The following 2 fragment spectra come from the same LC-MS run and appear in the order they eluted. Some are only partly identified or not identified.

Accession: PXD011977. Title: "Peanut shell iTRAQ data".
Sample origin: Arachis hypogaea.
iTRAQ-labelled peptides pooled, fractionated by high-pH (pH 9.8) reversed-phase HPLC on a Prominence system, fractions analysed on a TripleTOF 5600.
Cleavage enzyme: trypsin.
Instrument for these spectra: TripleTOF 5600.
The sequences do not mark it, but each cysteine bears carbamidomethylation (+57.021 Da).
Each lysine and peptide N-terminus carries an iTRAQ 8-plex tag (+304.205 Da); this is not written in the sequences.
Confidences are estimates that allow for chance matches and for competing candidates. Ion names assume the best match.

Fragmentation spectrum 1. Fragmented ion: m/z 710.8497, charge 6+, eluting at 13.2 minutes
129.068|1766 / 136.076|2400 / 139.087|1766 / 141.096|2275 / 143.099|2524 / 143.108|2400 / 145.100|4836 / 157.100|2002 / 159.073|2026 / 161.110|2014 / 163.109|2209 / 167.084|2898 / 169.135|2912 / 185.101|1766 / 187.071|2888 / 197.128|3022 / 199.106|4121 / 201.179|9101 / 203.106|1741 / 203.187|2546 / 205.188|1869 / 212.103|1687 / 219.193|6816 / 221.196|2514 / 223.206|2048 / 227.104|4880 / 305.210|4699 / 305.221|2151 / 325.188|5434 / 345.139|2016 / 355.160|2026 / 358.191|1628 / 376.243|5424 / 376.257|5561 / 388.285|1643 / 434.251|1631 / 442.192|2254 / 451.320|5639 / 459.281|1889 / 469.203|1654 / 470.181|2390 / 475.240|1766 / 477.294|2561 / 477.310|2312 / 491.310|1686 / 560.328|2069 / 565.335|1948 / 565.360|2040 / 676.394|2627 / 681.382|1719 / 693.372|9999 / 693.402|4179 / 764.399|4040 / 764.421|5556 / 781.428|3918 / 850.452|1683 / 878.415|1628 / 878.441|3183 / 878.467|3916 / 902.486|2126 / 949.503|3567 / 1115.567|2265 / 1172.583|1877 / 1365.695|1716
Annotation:
y1 +K 451.320
y2 +N 565.360
y4 +TD 781.428
y9 1365.695
b1 +A 376.243
b2 +T 477.294
b4 +TD 693.372
b5 +A 764.399
b6 +N 878.441
b7 +A 949.503
b2-H2O 459.281
b3-H2O 560.328
a6 850.452
int. PVQ 325.188
int. TGAD 345.139
int. PEAG 355.160
int. AGDK 676.394
int. PEAGDK 902.486
whole tag 305.210
Possible identities: {"ATTDANATTGADAAGEN[Deamidated]GVPEAGDKPVQMETDNK": 0.70, "ATTDANATTGADAAGENGVPEAGDKPVQMETDNK with an M+1 precursor": 0.20}

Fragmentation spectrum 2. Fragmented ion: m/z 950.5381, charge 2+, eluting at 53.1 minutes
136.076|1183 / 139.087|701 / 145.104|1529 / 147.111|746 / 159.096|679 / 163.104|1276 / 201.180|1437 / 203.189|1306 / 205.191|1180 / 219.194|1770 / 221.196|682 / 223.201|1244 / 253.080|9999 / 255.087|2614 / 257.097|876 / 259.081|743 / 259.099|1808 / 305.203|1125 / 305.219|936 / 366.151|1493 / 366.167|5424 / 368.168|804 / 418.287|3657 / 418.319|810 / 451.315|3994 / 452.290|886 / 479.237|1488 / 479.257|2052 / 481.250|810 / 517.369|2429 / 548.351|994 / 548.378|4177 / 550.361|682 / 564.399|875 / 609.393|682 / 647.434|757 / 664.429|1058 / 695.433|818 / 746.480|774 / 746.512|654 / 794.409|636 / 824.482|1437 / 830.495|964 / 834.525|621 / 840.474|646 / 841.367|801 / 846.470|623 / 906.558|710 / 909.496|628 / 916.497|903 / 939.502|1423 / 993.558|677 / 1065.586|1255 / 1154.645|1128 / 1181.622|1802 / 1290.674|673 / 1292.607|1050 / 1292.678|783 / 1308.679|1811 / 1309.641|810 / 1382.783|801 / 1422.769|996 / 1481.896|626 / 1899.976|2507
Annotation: nothing assigned
Possible identities: unknown